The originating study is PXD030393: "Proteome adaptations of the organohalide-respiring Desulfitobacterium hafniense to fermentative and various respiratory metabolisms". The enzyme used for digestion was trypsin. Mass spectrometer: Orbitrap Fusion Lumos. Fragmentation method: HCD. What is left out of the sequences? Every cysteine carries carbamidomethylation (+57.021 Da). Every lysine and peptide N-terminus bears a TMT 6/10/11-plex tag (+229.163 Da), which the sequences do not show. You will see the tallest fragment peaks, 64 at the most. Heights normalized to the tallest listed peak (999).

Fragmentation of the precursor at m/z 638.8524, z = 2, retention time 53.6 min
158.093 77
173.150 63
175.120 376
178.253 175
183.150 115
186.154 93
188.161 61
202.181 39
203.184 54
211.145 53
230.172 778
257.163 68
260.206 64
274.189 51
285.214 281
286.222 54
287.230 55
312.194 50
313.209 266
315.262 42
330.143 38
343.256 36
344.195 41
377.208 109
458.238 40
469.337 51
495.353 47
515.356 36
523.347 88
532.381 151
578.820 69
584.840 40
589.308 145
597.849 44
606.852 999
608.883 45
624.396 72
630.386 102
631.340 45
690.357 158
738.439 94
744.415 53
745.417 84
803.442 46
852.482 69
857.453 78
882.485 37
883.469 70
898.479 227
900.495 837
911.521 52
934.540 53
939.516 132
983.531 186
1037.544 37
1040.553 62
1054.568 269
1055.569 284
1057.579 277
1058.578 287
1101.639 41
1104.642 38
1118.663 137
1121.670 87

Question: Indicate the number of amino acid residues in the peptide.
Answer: Residues: 10.

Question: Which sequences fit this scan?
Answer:
1. M(ox)PITGGNSVR | 99%

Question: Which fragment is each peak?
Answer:
ion	m/z
prec-CH4SO++	606.852
y9	900.495
intact tag	230.172
y1	175.120
b7-H2O	898.479
y7	690.357
y6	589.308
b8-CH4SO	939.516
b1	377.208
b6-CH4SO	738.439
b3-CH4SO	523.347
b5	745.417
y1-NH3	158.093
b4-CH4SO	624.396
y9-NH3	883.469
b7-CH4SO	852.482
y2-NH3	257.163
y2	274.189
int. PIT	312.194
y8	803.442
y3-NH3	344.195
y4-NH3	458.238
int. TGGN	330.143
y9-H2O	882.485